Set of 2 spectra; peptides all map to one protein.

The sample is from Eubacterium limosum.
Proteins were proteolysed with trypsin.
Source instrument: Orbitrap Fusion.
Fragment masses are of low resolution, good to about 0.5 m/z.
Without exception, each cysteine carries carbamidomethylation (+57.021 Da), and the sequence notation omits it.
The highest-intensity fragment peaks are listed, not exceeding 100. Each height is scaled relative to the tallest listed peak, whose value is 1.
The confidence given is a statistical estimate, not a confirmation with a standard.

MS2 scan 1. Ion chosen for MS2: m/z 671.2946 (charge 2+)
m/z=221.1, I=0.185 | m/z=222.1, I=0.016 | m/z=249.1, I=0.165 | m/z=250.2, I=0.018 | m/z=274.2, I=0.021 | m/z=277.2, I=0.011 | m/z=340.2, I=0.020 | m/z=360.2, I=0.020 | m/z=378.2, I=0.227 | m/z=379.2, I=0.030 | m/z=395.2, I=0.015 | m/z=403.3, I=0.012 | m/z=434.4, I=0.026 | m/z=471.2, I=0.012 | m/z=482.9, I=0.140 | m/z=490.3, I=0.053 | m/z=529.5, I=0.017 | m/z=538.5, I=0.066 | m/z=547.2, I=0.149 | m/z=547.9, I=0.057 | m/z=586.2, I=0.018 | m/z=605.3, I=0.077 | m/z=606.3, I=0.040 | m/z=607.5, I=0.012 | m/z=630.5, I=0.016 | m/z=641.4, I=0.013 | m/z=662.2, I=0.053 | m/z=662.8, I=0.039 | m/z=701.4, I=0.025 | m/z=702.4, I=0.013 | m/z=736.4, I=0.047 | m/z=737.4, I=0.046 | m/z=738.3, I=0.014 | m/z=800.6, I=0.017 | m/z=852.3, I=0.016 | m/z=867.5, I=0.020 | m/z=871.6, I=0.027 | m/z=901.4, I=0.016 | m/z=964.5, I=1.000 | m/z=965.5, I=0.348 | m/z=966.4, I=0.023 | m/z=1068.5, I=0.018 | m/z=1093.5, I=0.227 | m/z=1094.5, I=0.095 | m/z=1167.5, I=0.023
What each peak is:
ion	m/z
a2	221.1
b2	249.1
y2	274.2
b3-H2O	360.2
b3	378.2
b3+i	379.2
y7(2+)	434.4
y8(2+)	482.9
y4	490.3
y9(2+)	547.2
y5	605.3
b5	606.3
b5+i	607.5
y6	736.4
b6	737.4
b6+i	738.3
b7	852.3
y8	964.5
y8+i	965.5
y9	1093.5
y9+i	1094.5
b10	1167.5
Peptide call: TFEPMMDSEVR
Confidence in the match: confident
Competing matches: none in contention

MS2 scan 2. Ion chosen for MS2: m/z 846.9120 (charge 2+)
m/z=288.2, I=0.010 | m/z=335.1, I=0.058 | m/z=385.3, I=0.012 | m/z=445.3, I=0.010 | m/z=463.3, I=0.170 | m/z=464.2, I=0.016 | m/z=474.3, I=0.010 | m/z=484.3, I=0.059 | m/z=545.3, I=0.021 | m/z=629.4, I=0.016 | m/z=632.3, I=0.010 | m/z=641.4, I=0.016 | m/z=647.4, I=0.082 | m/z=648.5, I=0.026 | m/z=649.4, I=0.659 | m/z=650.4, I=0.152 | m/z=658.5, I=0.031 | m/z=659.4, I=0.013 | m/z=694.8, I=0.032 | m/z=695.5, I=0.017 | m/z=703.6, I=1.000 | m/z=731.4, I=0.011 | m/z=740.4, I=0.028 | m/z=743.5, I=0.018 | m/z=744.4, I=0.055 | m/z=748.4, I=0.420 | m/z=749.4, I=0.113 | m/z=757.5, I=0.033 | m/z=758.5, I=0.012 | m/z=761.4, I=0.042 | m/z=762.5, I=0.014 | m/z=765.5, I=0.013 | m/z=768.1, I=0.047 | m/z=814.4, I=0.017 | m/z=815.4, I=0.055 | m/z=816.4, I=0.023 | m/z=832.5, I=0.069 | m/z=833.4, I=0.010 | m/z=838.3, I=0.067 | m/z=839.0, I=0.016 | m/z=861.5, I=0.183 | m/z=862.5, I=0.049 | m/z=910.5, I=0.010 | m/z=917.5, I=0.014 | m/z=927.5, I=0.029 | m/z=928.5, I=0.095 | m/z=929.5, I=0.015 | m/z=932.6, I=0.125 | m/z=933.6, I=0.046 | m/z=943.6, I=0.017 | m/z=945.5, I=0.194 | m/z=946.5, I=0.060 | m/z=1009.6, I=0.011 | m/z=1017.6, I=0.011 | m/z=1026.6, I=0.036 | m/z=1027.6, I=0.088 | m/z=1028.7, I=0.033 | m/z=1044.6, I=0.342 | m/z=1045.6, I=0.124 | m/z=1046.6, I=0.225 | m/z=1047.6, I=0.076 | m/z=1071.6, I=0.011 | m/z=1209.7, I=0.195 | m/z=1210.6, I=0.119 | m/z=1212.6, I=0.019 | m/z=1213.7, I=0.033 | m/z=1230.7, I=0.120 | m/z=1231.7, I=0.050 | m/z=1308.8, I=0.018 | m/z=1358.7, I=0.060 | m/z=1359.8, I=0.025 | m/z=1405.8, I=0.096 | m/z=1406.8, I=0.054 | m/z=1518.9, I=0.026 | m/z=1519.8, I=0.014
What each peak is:
ion	m/z
y2	335.1
y3	463.3
y3+i	464.2
b5	484.3
b6	647.4
b6+i	648.5
y4	649.4
y4+i	650.4
y11(2+)	703.6
b7-NH3	744.4
y5	748.4
y5+i	749.4
b7	761.4
b7+i	762.5
y12(2+)	768.1
b8-NH3	815.4
b8-NH3+i	816.4
b8	832.5
b8+i	833.4
y6	861.5
y6+i	862.5
b9-H2O	927.5
b9-NH3	928.5
b9-NH3+i	929.5
y7	932.6
y7+i	933.6
b9	945.5
b9+i	946.5
b10-H2O	1026.6
b10-NH3	1027.6
b10-NH3+i	1028.7
b10	1044.6
b10+i	1045.6
y8	1046.6
y8+i	1047.6
y9	1209.7
y9+i	1210.6
b11-NH3	1213.7
b11	1230.7
b11+i	1231.7
b12	1358.7
b12+i	1359.8
y11	1405.8
y11+i	1406.8
b13	1518.9
b13+i	1519.8
Peptide call: TGEPVYNAIVWQCR
Confidence in the match: confident
Competing matches: none in contention

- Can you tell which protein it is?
  Glycerol kinase (glpK, A0AAC9W3D5).

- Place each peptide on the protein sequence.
  TGEPVYNAIVWQCR (93-106), TFEPMMDSEVR (467-477).

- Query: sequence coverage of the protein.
  The sequence coverage is 25 of 498 residues, equal to 5%.